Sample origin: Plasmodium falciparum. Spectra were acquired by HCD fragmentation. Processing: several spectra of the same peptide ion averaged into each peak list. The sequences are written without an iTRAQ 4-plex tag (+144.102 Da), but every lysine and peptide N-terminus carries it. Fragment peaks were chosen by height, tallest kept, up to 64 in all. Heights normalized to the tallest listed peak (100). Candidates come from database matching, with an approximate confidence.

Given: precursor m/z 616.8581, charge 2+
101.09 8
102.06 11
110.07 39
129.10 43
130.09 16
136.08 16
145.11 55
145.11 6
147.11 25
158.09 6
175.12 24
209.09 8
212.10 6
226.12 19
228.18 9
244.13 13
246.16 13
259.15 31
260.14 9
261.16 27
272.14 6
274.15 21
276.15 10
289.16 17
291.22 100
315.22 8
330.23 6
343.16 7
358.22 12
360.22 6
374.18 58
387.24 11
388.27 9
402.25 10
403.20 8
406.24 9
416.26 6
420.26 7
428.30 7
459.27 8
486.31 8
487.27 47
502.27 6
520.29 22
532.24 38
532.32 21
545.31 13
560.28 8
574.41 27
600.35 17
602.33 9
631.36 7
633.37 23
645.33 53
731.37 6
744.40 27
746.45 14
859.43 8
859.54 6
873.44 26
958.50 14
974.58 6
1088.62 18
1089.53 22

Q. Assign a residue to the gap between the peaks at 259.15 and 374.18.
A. The difference is 115.03, which corresponds to aspartate (D), residue mass 115.03.

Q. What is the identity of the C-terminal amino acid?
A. It is lysine (K).

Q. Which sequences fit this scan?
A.
1. NDIIINDK | 0.99

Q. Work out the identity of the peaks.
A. 291.22 y1 | 406.24 y2 | 520.29 y3 | 633.37 y4 | 746.45 y5 | 859.54 y6 | 974.58 y7 | 259.15 b1 | 374.18 b2 | 487.27 b3 | 600.35 b4 | 459.27 a3 | 343.16 int IND | 145.11 whole tag

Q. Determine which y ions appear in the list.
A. y1, y2, y3, y4, y5, y6 and y7.

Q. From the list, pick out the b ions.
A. b1, b2, b3 and b4.

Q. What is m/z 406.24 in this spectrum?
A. The ion at m/z 406.24 is y2, corresponding to the last 2 residues (DK), charge 1+.